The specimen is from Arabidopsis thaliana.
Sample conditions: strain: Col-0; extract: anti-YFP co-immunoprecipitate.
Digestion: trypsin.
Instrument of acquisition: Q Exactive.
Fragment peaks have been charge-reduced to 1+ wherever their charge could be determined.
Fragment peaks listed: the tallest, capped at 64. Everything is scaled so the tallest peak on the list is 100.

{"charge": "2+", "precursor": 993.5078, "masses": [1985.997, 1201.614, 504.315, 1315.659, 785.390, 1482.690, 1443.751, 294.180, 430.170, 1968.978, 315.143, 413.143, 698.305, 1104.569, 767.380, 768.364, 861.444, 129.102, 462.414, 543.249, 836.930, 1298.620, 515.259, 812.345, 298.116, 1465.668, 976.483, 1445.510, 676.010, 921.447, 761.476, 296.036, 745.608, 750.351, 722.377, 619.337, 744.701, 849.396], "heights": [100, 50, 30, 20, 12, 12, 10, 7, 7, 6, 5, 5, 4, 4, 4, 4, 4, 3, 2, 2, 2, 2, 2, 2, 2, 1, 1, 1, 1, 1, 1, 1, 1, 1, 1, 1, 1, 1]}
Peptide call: WQDIKNPGSVNQDPIFK - 0.99
Mods: none | Chemical formula: C90H136N24O27 | Monoisotopic mass: 1985.0007 Da | Error: +0.2 ppm | Matched intensity: 91% | Precursor neutral mass: 1985.001 Da | Stretches of unproven order: W1-Q2, G8-V10, N11-Q12, P14-I15, F16-K17
Fragment annotation: 294.180 (y2) | 504.315 (y4) | 619.337 (y5) | 861.444 (y7) | 1104.569 (y10) | 1201.614 (y11) | 1315.659 (y12) | 1443.751 (y13) | 722.377 (y13(2+)) | 315.143 (b2) | 430.170 (b3) | 543.249 (b4) | 785.390 (b6) | 1482.690 (b13) | 129.102 (y1-H2O) | 1298.620 (y12-NH3) | 298.116 (b2-NH3) | 413.143 (b3-NH3) | 767.380 (b6-H2O) | 768.364 (b6-NH3) | 921.447 (b8-H2O) | 1465.668 (b13-NH3) | 515.259 (a4) | 1985.997 (parent)